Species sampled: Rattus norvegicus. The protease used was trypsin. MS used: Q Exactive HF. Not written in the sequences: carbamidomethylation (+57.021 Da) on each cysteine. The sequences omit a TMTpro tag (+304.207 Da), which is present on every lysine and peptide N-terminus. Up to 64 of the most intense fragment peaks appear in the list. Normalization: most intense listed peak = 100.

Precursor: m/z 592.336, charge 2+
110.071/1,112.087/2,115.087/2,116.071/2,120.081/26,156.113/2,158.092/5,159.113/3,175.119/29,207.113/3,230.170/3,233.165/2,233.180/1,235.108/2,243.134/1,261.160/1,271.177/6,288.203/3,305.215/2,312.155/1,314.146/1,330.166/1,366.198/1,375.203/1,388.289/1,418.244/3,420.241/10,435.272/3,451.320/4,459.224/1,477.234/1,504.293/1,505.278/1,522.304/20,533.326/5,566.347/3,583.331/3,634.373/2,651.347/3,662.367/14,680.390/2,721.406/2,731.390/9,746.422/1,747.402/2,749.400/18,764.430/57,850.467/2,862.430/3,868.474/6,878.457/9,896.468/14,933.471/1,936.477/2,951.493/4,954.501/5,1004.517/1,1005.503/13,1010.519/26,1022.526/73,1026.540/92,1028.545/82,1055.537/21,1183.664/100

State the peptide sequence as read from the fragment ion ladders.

Converting the precursor at m/z 592.336 (2+) to neutral mass gives 1182.657 Da.

y fragments, read from the C-terminus, starting with one water and one proton (19.018):
y1 175.119: +156.101 = R
y2 288.203: +113.084 = L/I
y3 435.272: +147.069 = F
y4 522.304: +87.032 = S
y5 651.347: +129.043 = E
y6 764.430: +113.083 = L/I
Final y -> MH+: 419.23 = D with the terminal +304.21

The b series is read from the N-terminus and starts from a proton (1.007):
b1 420.241: +419.234 = D with the terminal +304.21
b2 533.326: +113.085 = L/I
b3 662.367: +129.041 = E
b4 749.400: +87.033 = S
b5 896.468: +147.068 = F
The gap from the last b ion to the whole peptide (MH+, less water) is 269.19, which corresponds to maybe L/I + R; order not shown

Peptide match DLESFLR; calc. mass 1182.657 Da. Caveat: nothing in these steps tells L from I.

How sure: high, 99%
Matched peaks:
imm. R-NH3 112.087
imm. F 120.081
y1-NH3+ 158.092
y1+ 175.119
y2-NH3+ 271.177
y2+ 288.203
cleaved tag 305.215
internal LES-H2O 312.155
internal LES 330.166
y3-NH3+ 418.244
b1+ 420.241
y3+ 435.272
internal LESF 477.234
y4-H2O+ 504.293
y4-NH3+ 505.278
y4+ 522.304
b2+ 533.326
prec-H2O++ 583.331
a3+ 634.373
y5+ 651.347
b3+ 662.367
a4+ 721.406
b4-H2O+ 731.390
y6-H2O+ 746.422
y6-NH3+ 747.402
b4+ 749.400
y6+ 764.430
a5+ 868.474
b5-H2O+ 878.457
b5+ 896.468
prec+ 1183.664